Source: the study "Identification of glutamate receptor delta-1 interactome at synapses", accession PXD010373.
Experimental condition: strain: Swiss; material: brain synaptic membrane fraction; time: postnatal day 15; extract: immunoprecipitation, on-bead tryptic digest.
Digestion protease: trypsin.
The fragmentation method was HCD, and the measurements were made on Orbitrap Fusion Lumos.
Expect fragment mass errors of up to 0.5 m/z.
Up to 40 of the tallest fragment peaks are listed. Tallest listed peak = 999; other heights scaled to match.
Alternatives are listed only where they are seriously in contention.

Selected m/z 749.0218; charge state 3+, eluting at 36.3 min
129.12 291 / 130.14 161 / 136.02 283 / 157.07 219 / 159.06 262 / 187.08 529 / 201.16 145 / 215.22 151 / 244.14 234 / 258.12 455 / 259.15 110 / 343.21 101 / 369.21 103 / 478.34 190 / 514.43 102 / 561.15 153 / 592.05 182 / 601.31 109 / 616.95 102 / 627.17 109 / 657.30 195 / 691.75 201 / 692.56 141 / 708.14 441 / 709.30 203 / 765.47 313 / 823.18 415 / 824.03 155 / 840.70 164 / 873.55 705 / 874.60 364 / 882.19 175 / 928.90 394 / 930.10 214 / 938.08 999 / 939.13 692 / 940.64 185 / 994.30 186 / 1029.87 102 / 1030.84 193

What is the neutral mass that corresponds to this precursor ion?
First m/z − 1.00728, then × 3: 2244.044 Da.

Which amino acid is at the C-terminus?
Arginine, R.

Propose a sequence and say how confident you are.
1) GEAIETDDTMGGIPAVNGRGER - 99%

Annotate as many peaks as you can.
- 157.07: y1-18
- 159.06: a2
- 187.08: b2
- 258.12: b3
- 343.21: y3-18 or a4
- 478.34: y9(2+)
- 561.15: b11(2+)
- 592.05: y12(2+)
- 601.31: b6
- 657.30: y13(2+)
- 708.14: y14(2+)
- 765.47: y15(2+)
- 823.18: y16(2+)
- 873.55: y17(2+)
- 938.08: y18(2+)
- 994.30: y19(2+)
- 1029.87: y20(2+)

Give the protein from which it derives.
Phosphatidylinositol 4-phosphate 5-kinase type-1 gamma (Pip5k1c, O70161), residues 368 to 389.

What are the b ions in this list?
b2, b3, b6 and b11.

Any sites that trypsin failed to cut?
Yes: after R19 (1 in all).